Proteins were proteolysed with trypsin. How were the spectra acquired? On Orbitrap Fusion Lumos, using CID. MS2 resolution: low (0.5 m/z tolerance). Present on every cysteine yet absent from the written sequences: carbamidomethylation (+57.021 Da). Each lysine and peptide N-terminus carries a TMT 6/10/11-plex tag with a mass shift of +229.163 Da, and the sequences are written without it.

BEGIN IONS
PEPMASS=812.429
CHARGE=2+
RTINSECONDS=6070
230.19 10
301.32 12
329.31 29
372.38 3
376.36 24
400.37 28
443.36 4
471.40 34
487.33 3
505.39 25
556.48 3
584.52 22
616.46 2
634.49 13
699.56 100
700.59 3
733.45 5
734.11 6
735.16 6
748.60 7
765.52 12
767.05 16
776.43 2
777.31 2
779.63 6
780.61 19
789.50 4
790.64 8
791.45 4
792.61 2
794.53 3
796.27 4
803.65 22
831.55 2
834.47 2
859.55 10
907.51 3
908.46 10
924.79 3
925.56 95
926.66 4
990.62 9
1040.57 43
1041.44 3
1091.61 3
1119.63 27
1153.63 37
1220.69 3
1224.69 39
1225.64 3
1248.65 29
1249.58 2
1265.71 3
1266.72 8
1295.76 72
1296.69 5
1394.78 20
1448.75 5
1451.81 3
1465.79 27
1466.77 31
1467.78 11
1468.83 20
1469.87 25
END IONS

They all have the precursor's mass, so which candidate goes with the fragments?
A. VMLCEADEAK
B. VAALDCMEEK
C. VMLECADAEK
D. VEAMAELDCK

Pick B, VAALDCMEEK.

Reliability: 0.99
Fragment assignments: 301.32: a1; 329.31: b1; 372.38: a2; 376.36: y1; 400.37: b2; 443.36: a3; 471.40: b3; 487.33: y2-H2O; 505.39: y2; 556.48: a4; 584.52: b4; 616.46: y3-H2O; 634.49: y3; 699.56: b5; 700.59: b5 isotope; 748.60: y4-NH3; 765.52: y4; 803.65: precursor-H2O++; 831.55: a6; 859.55: b6; 907.51: y5-H2O; 908.46: y5-NH3; 925.56: y5; 926.66: y5 isotope; 990.62: b7; 1040.57: y6; 1041.44: y6 isotope; 1091.61: a8; 1119.63: b8; 1153.63: y7; 1220.69: a9; 1224.69: y8; 1225.64: y8 isotope; 1248.65: b9; 1249.58: b9 isotope; 1295.76: y9; 1296.69: y9 isotope